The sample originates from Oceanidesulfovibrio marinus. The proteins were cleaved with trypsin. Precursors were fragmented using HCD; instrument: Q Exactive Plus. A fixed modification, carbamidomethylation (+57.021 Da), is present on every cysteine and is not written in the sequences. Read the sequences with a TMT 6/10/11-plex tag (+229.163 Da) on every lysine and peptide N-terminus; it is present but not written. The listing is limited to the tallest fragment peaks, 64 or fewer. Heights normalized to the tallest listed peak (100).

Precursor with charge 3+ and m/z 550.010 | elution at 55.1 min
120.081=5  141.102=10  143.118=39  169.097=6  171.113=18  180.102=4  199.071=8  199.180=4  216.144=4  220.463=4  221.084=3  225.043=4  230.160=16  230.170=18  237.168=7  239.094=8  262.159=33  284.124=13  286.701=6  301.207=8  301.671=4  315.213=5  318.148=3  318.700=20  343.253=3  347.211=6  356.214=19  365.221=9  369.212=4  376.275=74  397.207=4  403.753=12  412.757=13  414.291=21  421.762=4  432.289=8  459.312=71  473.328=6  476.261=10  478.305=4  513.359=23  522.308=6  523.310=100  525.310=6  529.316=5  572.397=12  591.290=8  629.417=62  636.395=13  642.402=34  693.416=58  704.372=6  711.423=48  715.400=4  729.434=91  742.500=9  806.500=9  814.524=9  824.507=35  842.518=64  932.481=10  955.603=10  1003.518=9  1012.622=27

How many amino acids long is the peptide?
The peptide is 11 residues long.

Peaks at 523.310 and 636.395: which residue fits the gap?
Gap of 113.085 observed, consistent with residue mass 113.084 for leucine or isoleucine (L/I).

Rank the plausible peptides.
1. AIVESLLGIM(ox)K, firm

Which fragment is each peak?
143.118 int(LG-CO); 171.113 int(LG); 230.160 y2-CH4SO++; 230.170 whole tag; 262.159 y2++; 286.701 y3-CH4SO++; 301.207 b1; 315.213 y4-CH4SO++; 318.148 int(GIM(ox)); 318.700 y3++; 347.211 y4++; 376.275 y1; 403.753 y5++; 414.291 b2; 459.312 y2-CH4SO; 513.359 b3; 523.310 y2; 572.397 y3-CH4SO; 629.417 y4-CH4SO; 636.395 y3; 642.402 b4; 693.416 y4; 711.423 b5-H2O; 729.434 b5; 742.500 y5-CH4SO; 806.500 y5; 814.524 a6; 824.507 b6-H2O; 842.518 b6; 955.603 b7; 1012.622 b8

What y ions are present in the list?
y1, y2, y3, y4 and y5.

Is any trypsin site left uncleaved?
No missed cleavages.

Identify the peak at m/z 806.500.
At m/z 806.500: y5, corresponding to the last 5 residues (LGIMK), charge 1+.

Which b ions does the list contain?
b1, b2, b3, b4, b5, b6, b7 and b8.